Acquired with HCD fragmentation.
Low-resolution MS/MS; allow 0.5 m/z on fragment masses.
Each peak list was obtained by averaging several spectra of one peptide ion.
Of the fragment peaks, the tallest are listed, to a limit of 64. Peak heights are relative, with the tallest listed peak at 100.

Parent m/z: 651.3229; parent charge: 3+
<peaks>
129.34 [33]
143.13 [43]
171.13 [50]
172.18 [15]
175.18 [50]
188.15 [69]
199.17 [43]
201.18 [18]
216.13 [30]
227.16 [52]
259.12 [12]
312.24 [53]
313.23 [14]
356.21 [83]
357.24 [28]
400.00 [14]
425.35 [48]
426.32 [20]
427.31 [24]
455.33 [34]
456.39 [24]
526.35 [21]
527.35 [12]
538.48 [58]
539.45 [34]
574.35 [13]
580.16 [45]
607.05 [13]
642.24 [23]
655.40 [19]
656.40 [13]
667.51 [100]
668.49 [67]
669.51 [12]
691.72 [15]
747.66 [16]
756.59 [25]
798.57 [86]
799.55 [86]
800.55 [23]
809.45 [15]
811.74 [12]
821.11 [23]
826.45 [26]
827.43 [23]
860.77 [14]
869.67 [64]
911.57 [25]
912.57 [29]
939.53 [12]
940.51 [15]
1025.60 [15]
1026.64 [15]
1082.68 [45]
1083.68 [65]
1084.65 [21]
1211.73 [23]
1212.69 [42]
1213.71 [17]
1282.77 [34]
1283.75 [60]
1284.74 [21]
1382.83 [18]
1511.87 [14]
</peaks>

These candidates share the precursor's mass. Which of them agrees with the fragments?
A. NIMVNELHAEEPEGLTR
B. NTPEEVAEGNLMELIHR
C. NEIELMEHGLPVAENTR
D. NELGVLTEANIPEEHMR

Candidate B.

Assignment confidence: confident, 99%
Peaks accounted for: 175.18 = y1+ | 188.15 = a2+ | 199.17 = b2-NH3+ | 216.13 = b2+ | 312.24 = y2+ | 400.00 = y6++ | 425.35 = y3+ | 455.33 = b9-H2O++ | 538.48 = y4+ | 642.24 = y11++ | 667.51 = y5+ | 691.72 = y12++ | 798.57 = y6+ | 821.11 = b15++ | 911.57 = y7+ | 1025.60 = y8+ | 1082.68 = y9+ | 1211.73 = y10+ | 1282.77 = y11+